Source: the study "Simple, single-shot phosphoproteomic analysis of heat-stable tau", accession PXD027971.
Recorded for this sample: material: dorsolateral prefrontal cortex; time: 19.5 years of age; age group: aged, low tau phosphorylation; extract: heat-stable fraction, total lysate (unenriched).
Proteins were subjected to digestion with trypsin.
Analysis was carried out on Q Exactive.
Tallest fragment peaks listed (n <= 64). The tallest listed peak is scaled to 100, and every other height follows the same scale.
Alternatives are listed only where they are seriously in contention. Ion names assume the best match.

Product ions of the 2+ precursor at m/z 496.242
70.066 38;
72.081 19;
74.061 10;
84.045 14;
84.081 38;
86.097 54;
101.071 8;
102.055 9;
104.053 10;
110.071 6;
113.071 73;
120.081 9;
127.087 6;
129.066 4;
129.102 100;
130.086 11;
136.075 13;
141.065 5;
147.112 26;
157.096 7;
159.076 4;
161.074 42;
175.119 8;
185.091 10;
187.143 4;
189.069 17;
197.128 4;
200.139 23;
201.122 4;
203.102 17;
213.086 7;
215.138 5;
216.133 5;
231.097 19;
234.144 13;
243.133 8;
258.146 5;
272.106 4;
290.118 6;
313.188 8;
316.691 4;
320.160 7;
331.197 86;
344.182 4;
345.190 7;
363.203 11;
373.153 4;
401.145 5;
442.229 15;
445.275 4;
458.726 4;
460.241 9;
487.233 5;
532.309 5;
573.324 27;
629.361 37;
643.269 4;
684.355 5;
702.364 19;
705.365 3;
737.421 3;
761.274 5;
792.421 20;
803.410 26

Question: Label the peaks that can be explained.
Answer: 147.112 y1, 234.144 y2, 331.197 y3, 460.241 y4, 573.324 y5, 702.364 y6, 803.410 y7, 189.069 b2, 290.118 b3, 129.102 y1-H2O, 130.086 y1-NH3, 216.133 y2-H2O, 313.188 y3-H2O, 442.229 y4-H2O, 684.355 y6-H2O, 458.726 y8-H2O²⁺, 272.106 b3-H2O, 401.145 b4-H2O, 643.269 b6-H2O, 161.074 a2, 487.233 p-H2O²⁺, 157.096 int(PS-CO), 185.091 int(PS), 203.102 int(TE-CO), 213.086 int(TE-H2O), 215.138 int(EL-CO), 231.097 int(TE), 243.133 int(EL), 344.182 int(TEL), 70.066 imm. P, 74.061 imm. T, 84.045 imm. E-H2O, 84.081 imm. K-NH3, 86.097 imm. L/I, 102.055 imm. E, 104.053 imm. M

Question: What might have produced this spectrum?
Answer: GMTELEPSK, probability 0.99

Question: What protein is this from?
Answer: Solute carrier family 39 member 10 (EGK_04640, G7N8J4, Macaca mulatta), residues 42 to 50 (other genes whose proteins hold it: 1).

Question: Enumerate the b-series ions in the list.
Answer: b2 and b3.